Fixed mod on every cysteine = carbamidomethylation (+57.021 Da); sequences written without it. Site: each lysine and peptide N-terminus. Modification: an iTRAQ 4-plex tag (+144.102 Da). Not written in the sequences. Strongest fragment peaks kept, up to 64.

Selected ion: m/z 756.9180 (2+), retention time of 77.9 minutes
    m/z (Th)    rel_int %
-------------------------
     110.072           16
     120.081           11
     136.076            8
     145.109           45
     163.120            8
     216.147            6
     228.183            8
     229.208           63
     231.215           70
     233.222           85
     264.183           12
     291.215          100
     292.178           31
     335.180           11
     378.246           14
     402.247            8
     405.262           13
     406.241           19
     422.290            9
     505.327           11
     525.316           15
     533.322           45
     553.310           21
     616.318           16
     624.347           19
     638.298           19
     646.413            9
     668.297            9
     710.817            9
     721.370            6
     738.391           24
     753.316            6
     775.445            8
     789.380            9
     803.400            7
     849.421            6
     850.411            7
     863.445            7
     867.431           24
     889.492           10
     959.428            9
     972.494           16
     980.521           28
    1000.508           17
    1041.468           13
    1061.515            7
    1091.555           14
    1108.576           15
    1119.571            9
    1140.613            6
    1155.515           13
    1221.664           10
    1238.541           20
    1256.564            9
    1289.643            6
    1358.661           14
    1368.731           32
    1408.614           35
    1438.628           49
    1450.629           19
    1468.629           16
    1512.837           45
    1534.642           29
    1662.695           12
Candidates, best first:
* FLQLENAFDK, secure
Mods: only the fixed ones; Formula: C65[13C]6H109N15[15N]2O19; Mass error: -0.9 ppm; Backbone bonds with an ion: 9 of 9; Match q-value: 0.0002; Source protein: DNA-directed RNA polymerase subunit beta (rpoB, Q5F5R5); Observed mass: 1511.821 Da
Fragment annotation:
- 291.215: y1 +K
- 406.241: y2 +D
- 553.310: y3 +F
- 624.347: y4 +A
- 738.391: y5 +N
- 867.431: y6 +E
- 980.521: y7 +L
- 1108.576: y8 +Q
- 1221.664: y9 +L
- 292.178: b1 +F
- 405.262: b2 +L
- 533.322: b3 +Q
- 775.445: b5 +LE
- 889.492: b6 +N
- 721.370: y5-NH3
- 849.421: y6-H2O
- 850.411: y6-NH3
- 1091.555: y8-NH3
- 264.183: a1
- 505.327: a3
- 1512.837: prec
- 120.081: imm(F)
- 145.109: cleaved tag

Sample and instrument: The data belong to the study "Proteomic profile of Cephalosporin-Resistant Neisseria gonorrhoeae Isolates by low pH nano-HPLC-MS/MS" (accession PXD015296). organism=Neisseria gonorrhoeae. Sample details: material: cells; medium: GC agar; time: 20 h growth; extract: whole-cell lysate, tryptic peptides; itraq channels: reference strain ATCC 49226 (114) and three cephalosporin-resistant clinical isolates (115, 116, 117). Cleaved with trypsin. Which instrument? Q Exactive.